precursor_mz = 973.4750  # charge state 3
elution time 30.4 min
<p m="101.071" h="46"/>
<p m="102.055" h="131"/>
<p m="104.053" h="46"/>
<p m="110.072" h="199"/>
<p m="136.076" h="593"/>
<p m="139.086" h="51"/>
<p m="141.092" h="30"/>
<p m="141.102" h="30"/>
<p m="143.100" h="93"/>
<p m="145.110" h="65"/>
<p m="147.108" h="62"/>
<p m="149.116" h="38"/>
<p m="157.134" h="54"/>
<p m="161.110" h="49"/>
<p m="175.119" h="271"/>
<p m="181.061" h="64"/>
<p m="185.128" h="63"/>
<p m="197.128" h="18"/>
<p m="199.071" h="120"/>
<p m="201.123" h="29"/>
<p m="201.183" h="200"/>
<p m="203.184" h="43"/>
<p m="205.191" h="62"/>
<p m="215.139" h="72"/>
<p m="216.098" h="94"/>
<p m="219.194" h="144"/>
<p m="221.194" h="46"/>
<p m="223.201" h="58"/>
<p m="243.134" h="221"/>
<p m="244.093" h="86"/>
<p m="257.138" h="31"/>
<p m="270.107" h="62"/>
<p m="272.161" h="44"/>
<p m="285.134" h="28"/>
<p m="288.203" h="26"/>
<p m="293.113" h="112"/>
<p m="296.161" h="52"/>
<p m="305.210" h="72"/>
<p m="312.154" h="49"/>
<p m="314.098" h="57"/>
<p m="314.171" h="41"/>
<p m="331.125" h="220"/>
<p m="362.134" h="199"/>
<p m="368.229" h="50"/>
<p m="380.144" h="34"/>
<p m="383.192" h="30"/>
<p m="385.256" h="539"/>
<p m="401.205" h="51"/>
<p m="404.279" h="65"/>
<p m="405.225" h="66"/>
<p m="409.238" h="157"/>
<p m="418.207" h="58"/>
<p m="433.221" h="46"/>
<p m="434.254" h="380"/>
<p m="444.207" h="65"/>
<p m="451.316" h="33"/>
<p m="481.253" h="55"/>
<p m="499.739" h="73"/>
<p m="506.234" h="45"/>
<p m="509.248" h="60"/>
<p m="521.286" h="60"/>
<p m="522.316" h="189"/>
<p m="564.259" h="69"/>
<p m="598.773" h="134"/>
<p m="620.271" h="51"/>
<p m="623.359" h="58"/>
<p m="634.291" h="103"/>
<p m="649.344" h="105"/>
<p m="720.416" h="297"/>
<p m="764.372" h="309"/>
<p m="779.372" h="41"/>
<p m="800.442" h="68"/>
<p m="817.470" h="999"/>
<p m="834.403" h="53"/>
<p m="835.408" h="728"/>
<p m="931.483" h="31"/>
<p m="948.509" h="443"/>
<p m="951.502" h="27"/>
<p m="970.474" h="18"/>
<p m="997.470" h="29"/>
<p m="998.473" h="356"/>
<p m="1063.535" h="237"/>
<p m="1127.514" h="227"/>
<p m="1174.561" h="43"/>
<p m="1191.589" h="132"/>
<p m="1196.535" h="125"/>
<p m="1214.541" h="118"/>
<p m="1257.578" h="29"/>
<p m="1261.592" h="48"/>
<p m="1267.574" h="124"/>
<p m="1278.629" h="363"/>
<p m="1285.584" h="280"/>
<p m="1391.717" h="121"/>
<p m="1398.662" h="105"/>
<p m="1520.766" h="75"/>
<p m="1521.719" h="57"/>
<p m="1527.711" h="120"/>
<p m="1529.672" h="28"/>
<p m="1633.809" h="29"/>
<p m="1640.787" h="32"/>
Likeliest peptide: (itraq8)-ESQDAYESALEISQDMPPTHPIR
Reliability: 0.99
Modifications: an iTRAQ 8-plex tag on the N-terminus; Precursor error: -1.3 ppm; Cleavages seen: 22 of 22; From protein: 14-3-3 protein zeta-like (A0A3Q1F6K3); Protein's organism: Acanthochromis polyacanthus
Fragment assignments:
101.07: immonium Q
102.06: immonium E
104.05: immonium M
110.07: immonium H
136.08: immonium Y
157.13: internal AL-CO
175.12: y1
185.13: internal AL
201.12: internal IS
215.14: internal LE-CO
216.10: internal SQ
243.13: internal LE
244.09: internal QD
272.16: internal SAL
288.20: y2
293.11: internal YE
296.16: internal PPT
305.21: tag ion
314.17: internal ALE
331.13: internal SQD
362.13: internal YES-H2O
368.23: y3-NH3
380.14: internal YES
385.26: y3
401.21: internal ESAL
409.24: y7^2+
433.22: internal PPTH
434.25: b1
444.21: internal ISQD
521.29: b2
522.32: y4
623.36: y5
649.34: b3
720.42: y6
764.37: b4
800.44: y7-NH3
817.47: y7
835.41: b5
931.48: y8-NH3
948.51: y8
970.47: a6
998.47: b6
1063.54: y9
1127.51: b7
1174.56: y10-NH3
1191.59: y10
1196.54: b8-H2O
1214.54: b8
1261.59: y11-NH3
1267.57: b20^2+
1278.63: y11
1285.58: b9
1391.72: y12
1398.66: b10
1520.77: y13
1527.71: b11
1640.79: b12

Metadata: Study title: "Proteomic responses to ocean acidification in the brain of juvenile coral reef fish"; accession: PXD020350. This one is from Acanthochromis polyacanthus. Sample conditions: material: whole brain; time: juvenile, 5 weeks old; extract: protein, tryptic peptides, SCX fractionated; mixed channels: control and elevated CO2 (short-term, long-term, inter-generational) for sensitive and tolerant parental phenotypes. Digestion protease: trypsin. Data were collected on Q Exactive HF.